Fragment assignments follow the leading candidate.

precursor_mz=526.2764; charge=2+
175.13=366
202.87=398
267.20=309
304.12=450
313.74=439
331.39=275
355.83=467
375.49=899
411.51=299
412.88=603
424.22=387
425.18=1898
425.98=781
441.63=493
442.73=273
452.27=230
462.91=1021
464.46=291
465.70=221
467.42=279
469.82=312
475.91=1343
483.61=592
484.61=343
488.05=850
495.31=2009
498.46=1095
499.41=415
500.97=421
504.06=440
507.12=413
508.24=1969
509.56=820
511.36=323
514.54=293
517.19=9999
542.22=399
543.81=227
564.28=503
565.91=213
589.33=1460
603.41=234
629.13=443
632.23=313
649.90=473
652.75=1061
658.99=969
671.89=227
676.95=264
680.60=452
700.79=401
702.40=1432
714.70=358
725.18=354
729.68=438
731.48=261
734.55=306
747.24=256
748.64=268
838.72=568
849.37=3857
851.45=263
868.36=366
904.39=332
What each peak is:
- y2 +ER, 304.12
- y5 +TLA, 589.33
- y6 +L, 702.40
- y7 +M[+15.9949], 849.37
- y7(2+), 425.18
- y8(2+) +T, 475.91
- b5, 564.28
- parent-18(2+), 517.19
Sequence: TTM[+15.9949]LTLAER
Estimated probability: 99%
Modifications: oxidation on M3 | Elemental formula: C43H78N12O16S | Cleavages seen: 6 of 8 | Source protein: Peptidase T (pepT, A0A2T5ILM0) | Protein positions: 296-304 | Precursor neutral mass: 1050.538 Da | Residues whose order the peaks leave open: L6-A7, E8-R9

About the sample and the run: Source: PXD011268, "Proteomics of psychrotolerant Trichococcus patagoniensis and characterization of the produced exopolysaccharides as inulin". The sample material stems from Trichococcus patagoniensis. Recorded for this sample: strain: DSM 18806T; material: cells; treatment: growth at 30 °C; extract: French press lysate, in-gel tryptic digest; fraction: gel slice b. The proteins underwent trypsin digestion. The spectra come from LTQ Orbitrap, and fragmentation was by CID. MS2 resolution: low (0.5 m/z tolerance).